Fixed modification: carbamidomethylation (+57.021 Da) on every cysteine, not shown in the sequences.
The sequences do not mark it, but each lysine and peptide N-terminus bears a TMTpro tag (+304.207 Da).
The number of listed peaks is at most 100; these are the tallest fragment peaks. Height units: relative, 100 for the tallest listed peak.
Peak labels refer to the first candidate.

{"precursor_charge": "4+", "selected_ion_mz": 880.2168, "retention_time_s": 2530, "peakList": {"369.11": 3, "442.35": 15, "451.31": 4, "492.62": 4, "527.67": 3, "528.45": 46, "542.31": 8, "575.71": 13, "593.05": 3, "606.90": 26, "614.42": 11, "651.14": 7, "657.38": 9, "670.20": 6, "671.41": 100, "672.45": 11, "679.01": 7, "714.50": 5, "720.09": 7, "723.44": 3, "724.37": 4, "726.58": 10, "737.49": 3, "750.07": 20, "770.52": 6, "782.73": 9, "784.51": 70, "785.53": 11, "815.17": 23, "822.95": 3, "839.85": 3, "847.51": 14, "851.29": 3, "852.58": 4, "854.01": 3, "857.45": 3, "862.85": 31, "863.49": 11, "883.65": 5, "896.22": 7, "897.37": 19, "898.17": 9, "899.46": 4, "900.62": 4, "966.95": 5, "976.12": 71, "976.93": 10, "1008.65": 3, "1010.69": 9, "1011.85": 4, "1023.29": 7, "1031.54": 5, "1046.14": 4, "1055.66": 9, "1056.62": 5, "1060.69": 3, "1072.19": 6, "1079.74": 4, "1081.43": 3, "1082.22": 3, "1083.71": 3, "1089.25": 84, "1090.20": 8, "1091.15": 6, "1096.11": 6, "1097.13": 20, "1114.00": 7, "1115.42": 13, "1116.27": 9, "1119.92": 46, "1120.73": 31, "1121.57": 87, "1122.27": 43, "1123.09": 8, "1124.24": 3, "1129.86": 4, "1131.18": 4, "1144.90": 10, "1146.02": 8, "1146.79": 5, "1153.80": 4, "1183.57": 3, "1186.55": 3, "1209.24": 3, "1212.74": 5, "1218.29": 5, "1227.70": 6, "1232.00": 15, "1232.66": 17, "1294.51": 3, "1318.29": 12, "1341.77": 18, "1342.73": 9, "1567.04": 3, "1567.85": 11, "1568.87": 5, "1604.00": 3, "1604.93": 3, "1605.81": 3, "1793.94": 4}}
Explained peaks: 442.35 y2^2, 451.31 y1, 528.45 y4^2, 542.31 b4^2, 575.71 y11^3, 606.90 b5^2, 614.42 y6^2, 671.41 b6^2, 679.01 y7^2, 714.50 y8^2, 726.58 y15^3, 737.49 b1, 750.07 y9^2, 784.51 b8^2, 862.85 y11^2, 883.65 y2, 897.37 b10^2, 976.12 y13^2, 1010.69 b12^2, 1046.14 b13^2, 1055.66 y4, 1056.62 y4 13C, 1083.71 b4, 1089.25 y15^2, 1212.74 b5, 1218.29 y17^2, 1227.70 y6, 1232.00 b17^2, 1318.29 b19^2, 1341.77 b6, 1342.73 b6 13C, 1567.85 b8, 1568.87 b8 13C, 1793.94 b10
Top hit: KSCVEEPEPEPEAAEGDGDKK (confidence 99%)
Modified residues: only the fixed ones
Error: -0.5 ppm
Intensity explained: 53%
Bond coverage: 13 of 20
Protein match: Hepatoma-derived growth factor (HDGF, P51858)
Location: 106-126
Precursor neutral mass: 3516.838 Da
Residues whose order the peaks leave open: S2-V4, P7-E8, P9-E10, P11-E12, G16-D17, G18-D19

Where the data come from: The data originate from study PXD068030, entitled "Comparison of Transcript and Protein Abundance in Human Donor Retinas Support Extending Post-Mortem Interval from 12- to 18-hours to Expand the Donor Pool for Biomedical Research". Taxon: Homo sapiens. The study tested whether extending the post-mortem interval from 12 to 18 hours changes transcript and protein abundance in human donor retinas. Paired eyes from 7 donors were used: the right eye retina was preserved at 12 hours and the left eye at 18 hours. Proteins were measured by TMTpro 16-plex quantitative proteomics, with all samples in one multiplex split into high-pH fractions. Sample details: material: retina (macular punch inferior to fovea); mixed in multiplex: post-mortem interval 12 h and 18 h, 7 donors; fraction: high pH fraction 26% acetonitrile. Proteins were subjected to digestion with trypsin. Acquisition: CID on Orbitrap Eclipse. Expect fragment mass errors of up to 0.5 m/z.